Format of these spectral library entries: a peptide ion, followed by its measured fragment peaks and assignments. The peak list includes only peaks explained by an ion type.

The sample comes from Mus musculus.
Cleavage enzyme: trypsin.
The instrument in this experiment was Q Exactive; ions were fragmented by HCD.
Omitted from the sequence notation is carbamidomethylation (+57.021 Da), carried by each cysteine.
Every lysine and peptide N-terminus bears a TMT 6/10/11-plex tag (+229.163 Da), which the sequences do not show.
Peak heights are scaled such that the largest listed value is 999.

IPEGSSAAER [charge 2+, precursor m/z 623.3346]
102.055, 12 [Imm-E]; 112.087, 18 [Imm-R-NH3]; 158.092, 34 [y1-NH3]; 175.119, 167 [y1];
199.108, 17 [internal PE-CO]; 201.087, 17 [internal AE]; 227.102, 29 [internal PE]; 230.170, 999 [tag ion];
284.124, 29 [internal PEG]; 287.135, 11 [y2-NH3]; 304.161, 12 [y2]; 315.259, 319 [a1];
343.254, 278 [b1]; 358.171, 16 [y3-NH3]; 371.155, 15 [internal PEGS]; 569.350, 22 [b3];
614.328, 13 [parent-H2O++]; 677.320, 113 [y7]; 713.404, 13 [b5]; 782.425, 13 [b6-H2O];
800.435, 21 [b6]; 806.363, 20 [y8]; 871.471, 32 [b7]; 885.405, 35 [y9-H2O];
903.416, 370 [y9]; 942.506, 12 [b8]
Estimated confidence: high

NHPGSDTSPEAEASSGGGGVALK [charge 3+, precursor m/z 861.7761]
155.082, 58 [internal PG]; 173.093, 37 [internal EA-CO]; 183.077, 59 [internal EA-H2O]; 185.093, 41 [internal SP];
199.108, 152 [internal PE-CO]; 201.087, 145 [internal EA]; 202.083, 33 [internal SGG]; 227.103, 423 [internal PE];
230.170, 429 [tag ion]; 298.140, 490 [internal PEA]; 344.214, 429 [b1]; 357.141, 160 [internal PGSD];
376.277, 810 [y1]; 419.207, 60 [b6++]; 427.183, 105 [internal PEAE]; 453.277, 466 [a2];
460.726, 99 [b7-H2O++]; 461.228, 100 [b7-H2O++ iso1]; 469.731, 35 [b7++]; 481.273, 999 [b2];
489.361, 524 [y2]; 498.223, 35 [internal PEAEA]; 504.242, 235 [b8-H2O++]; 513.246, 169 [b8++];
552.770, 98 [b9-H2O++]; 560.399, 894 [y3]; 626.295, 247 [b10++]; 626.795, 296 [b10++ iso1];
659.467, 155 [y4]; 661.814, 150 [b11++]; 716.488, 165 [y5]; 726.334, 204 [b12++];
773.508, 120 [y6]; 830.529, 160 [y7]; 837.408, 211 [b6]; 887.552, 228 [y8];
920.439, 46 [b7-H2O]; 938.460, 44 [b7]; 974.584, 173 [y9]; 1007.475, 270 [b8-H2O];
1025.484, 138 [b8]; 1026.488, 145 [b8 iso1]; 1061.615, 118 [y10]
Estimated confidence: high

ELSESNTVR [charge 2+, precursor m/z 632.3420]
158.092, 153 [y1-NH3]; 175.119, 775 [y1]; 230.170, 999 [tag ion]; 331.219, 215 [a1];
359.214, 414 [b1]; 472.298, 272 [b2]; 541.318, 81 [b3-H2O]; 559.330, 174 [b3];
576.312, 203 [y5]; 688.371, 209 [b4]; 775.401, 102 [b5]; 792.381, 98 [y7];
889.448, 220 [b6]; 905.471, 236 [y8]; 972.482, 116 [b7-H2O]; 990.491, 89 [b7]
Estimated confidence: high